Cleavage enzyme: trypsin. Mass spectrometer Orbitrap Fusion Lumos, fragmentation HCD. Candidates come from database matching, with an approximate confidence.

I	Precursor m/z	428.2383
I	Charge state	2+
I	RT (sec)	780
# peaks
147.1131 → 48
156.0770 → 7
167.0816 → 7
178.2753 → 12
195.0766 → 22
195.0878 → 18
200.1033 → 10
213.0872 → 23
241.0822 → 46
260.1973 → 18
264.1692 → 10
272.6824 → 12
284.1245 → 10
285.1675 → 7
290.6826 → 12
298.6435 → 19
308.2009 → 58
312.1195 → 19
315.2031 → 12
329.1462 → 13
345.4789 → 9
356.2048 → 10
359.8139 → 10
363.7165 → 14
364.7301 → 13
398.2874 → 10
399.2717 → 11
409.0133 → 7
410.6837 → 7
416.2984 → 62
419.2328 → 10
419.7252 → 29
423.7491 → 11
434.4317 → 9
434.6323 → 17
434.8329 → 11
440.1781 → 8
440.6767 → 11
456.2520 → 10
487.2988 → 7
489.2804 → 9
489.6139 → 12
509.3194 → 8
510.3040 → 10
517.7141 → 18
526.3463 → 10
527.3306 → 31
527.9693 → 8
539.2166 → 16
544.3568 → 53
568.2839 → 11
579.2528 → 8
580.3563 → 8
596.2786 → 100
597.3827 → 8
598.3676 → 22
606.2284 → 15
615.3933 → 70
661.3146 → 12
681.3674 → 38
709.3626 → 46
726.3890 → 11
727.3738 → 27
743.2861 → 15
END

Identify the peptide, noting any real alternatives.
- [Gln->pyro-Glu]-QEAQRLK: 99%

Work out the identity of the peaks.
[(147.11, "y1"), (260.20, "y2"), (416.30, "y3"), (544.36, "y4"), (272.68, "y4++"), (615.39, "y5"), (308.20, "y5++"), (241.08, "b2"), (312.12, "b3"), (440.18, "b4"), (596.28, "b5"), (298.64, "b5++"), (709.36, "b6"), (398.29, "y3-H2O"), (399.27, "y3-NH3"), (526.35, "y4-H2O"), (527.33, "y4-NH3"), (264.17, "y4-NH3++"), (598.37, "y5-NH3"), (363.72, "y6-H2O++"), (579.25, "b5-NH3"), (213.09, "a2"), (284.12, "a3"), (568.28, "a5"), (681.37, "a6"), (419.23, "precursor-H2O++"), (419.73, "precursor-NH3++"), (200.10, "internal-AQ"), (285.17, "internal-QR"), (329.15, "internal-EAQ"), (356.20, "internal-AQR")]

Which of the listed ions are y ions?
y1, y2, y3, y4 and y5.